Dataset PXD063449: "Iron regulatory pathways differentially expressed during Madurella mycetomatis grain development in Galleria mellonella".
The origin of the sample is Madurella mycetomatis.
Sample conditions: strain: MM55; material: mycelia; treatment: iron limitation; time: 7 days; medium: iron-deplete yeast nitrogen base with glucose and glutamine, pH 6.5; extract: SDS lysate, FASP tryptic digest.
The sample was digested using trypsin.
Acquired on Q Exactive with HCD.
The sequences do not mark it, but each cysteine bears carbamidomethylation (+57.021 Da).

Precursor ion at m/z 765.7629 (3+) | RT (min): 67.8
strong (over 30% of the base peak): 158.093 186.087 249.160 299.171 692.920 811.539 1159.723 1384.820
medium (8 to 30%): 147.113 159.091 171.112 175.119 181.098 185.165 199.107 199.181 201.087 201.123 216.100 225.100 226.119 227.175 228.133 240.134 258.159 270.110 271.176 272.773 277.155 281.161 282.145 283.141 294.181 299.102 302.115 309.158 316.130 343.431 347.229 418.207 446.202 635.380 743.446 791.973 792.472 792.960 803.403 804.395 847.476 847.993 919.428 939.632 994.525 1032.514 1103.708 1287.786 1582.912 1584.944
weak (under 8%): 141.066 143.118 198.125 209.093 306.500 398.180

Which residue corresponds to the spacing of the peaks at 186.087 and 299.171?
The match is leucine or isoleucine (L/I): gap 113.084, residue mass 113.084.

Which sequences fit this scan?
NALVWEPTPQGYKPTLVLLR
Assignment confidence: 99%

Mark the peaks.
299.171: b3
811.539: y7
692.920: y12++
186.087: b2
1384.820: y12
1159.723: y10
158.093: a2
226.119: int(PQ)
175.119: y1
939.632: y8
159.091: immonium W
271.176: a3
847.476: y15-H2O++
283.141: int(PQG)
1582.912: y14
281.161: b3-H2O
792.472: y14++ M+1
1287.786: y11
171.112: int(PT-CO)
791.973: y14++
316.130: int(WE)
282.145: b3-NH3
847.993: y15-NH3++
743.446: y13++
181.098: int(PT-H2O)
199.107: int(PT)
199.181: int(LL-CO)
635.380: y11-H2O++
446.202: int(PQGY)
227.175: int(LL)
198.125: int(PQ-CO)